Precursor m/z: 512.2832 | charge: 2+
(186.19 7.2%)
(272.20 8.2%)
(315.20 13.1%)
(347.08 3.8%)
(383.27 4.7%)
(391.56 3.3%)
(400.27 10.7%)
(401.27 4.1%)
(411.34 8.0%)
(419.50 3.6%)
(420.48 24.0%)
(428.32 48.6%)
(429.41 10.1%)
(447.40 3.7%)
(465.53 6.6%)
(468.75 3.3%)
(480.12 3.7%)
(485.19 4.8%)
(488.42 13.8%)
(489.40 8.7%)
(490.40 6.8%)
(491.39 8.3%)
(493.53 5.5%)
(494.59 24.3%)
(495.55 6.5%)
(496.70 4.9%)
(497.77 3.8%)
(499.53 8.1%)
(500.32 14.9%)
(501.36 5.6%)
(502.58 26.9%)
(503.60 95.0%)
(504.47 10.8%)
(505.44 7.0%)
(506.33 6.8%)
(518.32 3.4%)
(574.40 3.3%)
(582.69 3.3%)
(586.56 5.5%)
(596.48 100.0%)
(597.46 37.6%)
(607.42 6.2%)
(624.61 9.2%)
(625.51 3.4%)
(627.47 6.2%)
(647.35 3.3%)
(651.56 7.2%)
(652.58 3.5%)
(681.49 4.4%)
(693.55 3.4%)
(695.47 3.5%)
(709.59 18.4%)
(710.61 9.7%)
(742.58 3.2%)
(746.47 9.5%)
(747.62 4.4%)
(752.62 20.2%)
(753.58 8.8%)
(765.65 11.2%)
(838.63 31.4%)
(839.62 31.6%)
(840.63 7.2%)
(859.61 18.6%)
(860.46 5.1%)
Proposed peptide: GQELPVGAPR
Estimated confidence: 99%
Theoretical neutral mass: 1022.5509 Da | Precursor mass error: +0.9 ppm | Intensity explained: 57% | Cleavages seen: 7 of 9 | Residues whose order the peaks leave open: G1-Q2, P9-R10
Annotation:
(186.19 7.2%) <b2>
(272.20 8.2%) <y2>
(315.20 13.1%) <b3>
(347.08 3.8%) <unknown>
(383.27 4.7%) <unknown>
(391.56 3.3%) <unknown>
(400.27 10.7%) <y4>
(401.27 4.1%) <y4+i>
(411.34 8.0%) <b4-NH3>
(419.50 3.6%) <unknown>
(420.48 24.0%) <unknown>
(428.32 48.6%) <b4>
(429.41 10.1%) <b4+i>
(447.40 3.7%) <unknown>
(465.53 6.6%) <unknown>
(468.75 3.3%) <unknown>
(480.12 3.7%) <unknown>
(485.19 4.8%) <unknown>
(488.42 13.8%) <unknown>
(489.40 8.7%) <unknown>
(490.40 6.8%) <unknown>
(491.39 8.3%) <unknown>
(493.53 5.5%) <unknown>
(494.59 24.3%) <unknown>
(495.55 6.5%) <unknown>
(496.70 4.9%) <unknown>
(497.77 3.8%) <unknown>
(499.53 8.1%) <y5>
(500.32 14.9%) <unknown>
(501.36 5.6%) <unknown>
(502.58 26.9%) <unknown>
(503.60 95.0%) <parent-H2O²⁺>
(504.47 10.8%) <unknown>
(505.44 7.0%) <unknown>
(506.33 6.8%) <unknown>
(518.32 3.4%) <unknown>
(574.40 3.3%) <unknown>
(582.69 3.3%) <unknown>
(586.56 5.5%) <unknown>
(596.48 100.0%) <y6>
(597.46 37.6%) <y6+i>
(607.42 6.2%) <b6-NH3>
(624.61 9.2%) <b6>
(625.51 3.4%) <b6+i>
(627.47 6.2%) <unknown>
(647.35 3.3%) <unknown>
(651.56 7.2%) <unknown>
(652.58 3.5%) <unknown>
(681.49 4.4%) <b7>
(693.55 3.4%) <unknown>
(695.47 3.5%) <unknown>
(709.59 18.4%) <y7>
(710.61 9.7%) <y7+i>
(742.58 3.2%) <unknown>
(746.47 9.5%) <unknown>
(747.62 4.4%) <unknown>
(752.62 20.2%) <b8>
(753.58 8.8%) <b8+i>
(765.65 11.2%) <unknown>
(838.63 31.4%) <y8>
(839.62 31.6%) <unknown>
(840.63 7.2%) <unknown>
(859.61 18.6%) <unknown>
(860.46 5.1%) <unknown>

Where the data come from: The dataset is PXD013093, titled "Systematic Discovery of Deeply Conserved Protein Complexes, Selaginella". The origin of the sample is Selaginella moellendorffii. Peptides were generated by digestion with trypsin. The mass spectrometer was Orbitrap Fusion Lumos. Expect fragment mass errors of up to 0.5 m/z.